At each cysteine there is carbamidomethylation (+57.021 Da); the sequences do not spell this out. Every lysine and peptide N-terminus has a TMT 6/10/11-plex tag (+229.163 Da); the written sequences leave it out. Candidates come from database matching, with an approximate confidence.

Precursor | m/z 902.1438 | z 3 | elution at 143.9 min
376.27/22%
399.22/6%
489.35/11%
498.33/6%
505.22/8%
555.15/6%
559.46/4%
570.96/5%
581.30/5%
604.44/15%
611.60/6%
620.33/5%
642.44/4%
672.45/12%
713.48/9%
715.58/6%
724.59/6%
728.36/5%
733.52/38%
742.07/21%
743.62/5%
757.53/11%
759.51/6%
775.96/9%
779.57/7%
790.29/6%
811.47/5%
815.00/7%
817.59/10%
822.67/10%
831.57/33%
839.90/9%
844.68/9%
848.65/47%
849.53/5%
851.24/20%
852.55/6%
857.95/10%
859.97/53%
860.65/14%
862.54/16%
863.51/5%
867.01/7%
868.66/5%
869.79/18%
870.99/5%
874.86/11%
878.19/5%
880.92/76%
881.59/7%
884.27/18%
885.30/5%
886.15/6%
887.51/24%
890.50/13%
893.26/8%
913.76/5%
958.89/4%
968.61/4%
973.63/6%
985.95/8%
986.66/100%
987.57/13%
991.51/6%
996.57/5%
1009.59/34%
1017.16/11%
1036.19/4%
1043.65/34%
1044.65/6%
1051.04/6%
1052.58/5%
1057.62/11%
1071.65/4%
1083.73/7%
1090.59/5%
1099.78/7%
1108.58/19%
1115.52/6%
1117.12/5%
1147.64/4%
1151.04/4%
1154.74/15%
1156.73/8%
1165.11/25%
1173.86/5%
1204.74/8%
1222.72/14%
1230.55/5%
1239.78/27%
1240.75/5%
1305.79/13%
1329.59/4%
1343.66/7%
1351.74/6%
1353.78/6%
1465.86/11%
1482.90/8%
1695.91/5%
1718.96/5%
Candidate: LESLSQVGPVNENVM(ox)EEDLK
Estimated confidence: 99%
Could also be: nothing close
Mods: oxidation on M15
Formula: C110[13C]8H196N26[15N]2O41S
Calculated monoisotopic mass: 2703.4043 Da
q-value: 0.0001
Taxon: Homo sapiens
Observed mass: 2703.410 Da
Order taken from the database: L1-E2, P9-V10, N13-V14
Explained peaks: 376.27 is y1 | 489.35 is y2 | 559.46 is b3 | 604.44 is y3 | 672.45 is b4 | 733.52 is y4 | 742.07 is b12²⁺ | 759.51 is b5 | 822.67 is y12-H2O²⁺ | 831.57 is y12²⁺ | 848.65 is b14²⁺ | 859.97 is y13²⁺ | 862.54 is y5 | 863.51 is y5+i | 887.51 is b6 | 968.61 is b7-H2O | 973.63 is y15²⁺ | 986.66 is b7 or b16²⁺ | 991.51 is y6-H2O | 1009.59 is y6 | 1017.16 is y16²⁺ | 1043.65 is b8 | 1044.65 is b8+i | 1051.04 is b17²⁺ | 1090.59 is y7-H2O | 1108.58 is y7 or b18²⁺ | 1117.12 is y18²⁺ | 1165.11 is b19²⁺ | 1204.74 is y8-H2O | 1222.72 is y8 | 1239.78 is b10 | 1240.75 is b10+i | 1351.74 is y9 | 1353.78 is b11 | 1465.86 is y10 or b12-NH3 | 1482.90 is b12 | 1695.91 is b14 | 1718.96 is y13

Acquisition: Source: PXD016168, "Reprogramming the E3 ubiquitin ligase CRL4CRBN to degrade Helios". The biological source of the sample is Homo sapiens. Sample details: run type: fraction series; strain: Jurkat; material: cells; health: T-cell acute lymphoblastic leukemia cell line; time: 4 hours; tmt channels: vehicle (DMSO) x3, ALV1 1 µM, ALV2 1 µM; fraction: 11. Digestion enzyme: trypsin. Instrument used: Orbitrap Fusion Lumos. Fragmentation used: CID. Fragment m/z values are accurate only to about 0.5.